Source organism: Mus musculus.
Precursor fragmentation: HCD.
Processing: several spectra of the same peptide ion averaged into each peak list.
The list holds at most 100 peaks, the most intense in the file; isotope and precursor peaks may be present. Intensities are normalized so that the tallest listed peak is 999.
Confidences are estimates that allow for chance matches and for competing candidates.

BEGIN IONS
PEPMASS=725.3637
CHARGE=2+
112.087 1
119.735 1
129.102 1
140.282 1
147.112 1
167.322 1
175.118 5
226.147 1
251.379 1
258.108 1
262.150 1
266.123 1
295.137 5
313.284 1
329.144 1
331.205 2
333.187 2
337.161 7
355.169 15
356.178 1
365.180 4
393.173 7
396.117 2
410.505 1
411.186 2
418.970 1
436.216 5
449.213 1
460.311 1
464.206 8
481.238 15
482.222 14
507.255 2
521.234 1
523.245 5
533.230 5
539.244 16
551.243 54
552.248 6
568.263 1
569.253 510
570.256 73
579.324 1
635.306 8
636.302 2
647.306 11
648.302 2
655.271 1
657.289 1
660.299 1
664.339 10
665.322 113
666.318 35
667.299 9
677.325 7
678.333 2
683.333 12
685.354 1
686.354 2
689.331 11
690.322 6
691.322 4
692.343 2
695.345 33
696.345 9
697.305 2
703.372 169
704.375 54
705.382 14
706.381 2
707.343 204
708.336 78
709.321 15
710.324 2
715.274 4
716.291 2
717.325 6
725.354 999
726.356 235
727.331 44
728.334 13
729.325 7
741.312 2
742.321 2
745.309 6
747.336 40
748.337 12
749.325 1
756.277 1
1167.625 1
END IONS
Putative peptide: AWMTPRRSAMSR
Conf.: toss-up, 60%
Next best: other (toss-up, 40%)
Explained peaks: {"112.087": "imm R-NH3", "175.118": "y1", "262.150": "y2", "533.230": "y5-H2O", "551.243": "y5", "552.248": "y5 13C", "569.253": "b5-H2O", "570.256": "b5-H2O 13C", "689.331": "y6-H2O", "690.322": "y6-NH3", "691.322": "y6-NH3 13C", "707.343": "y6", "708.336": "y6 13C", "725.354": "precursor 2+"}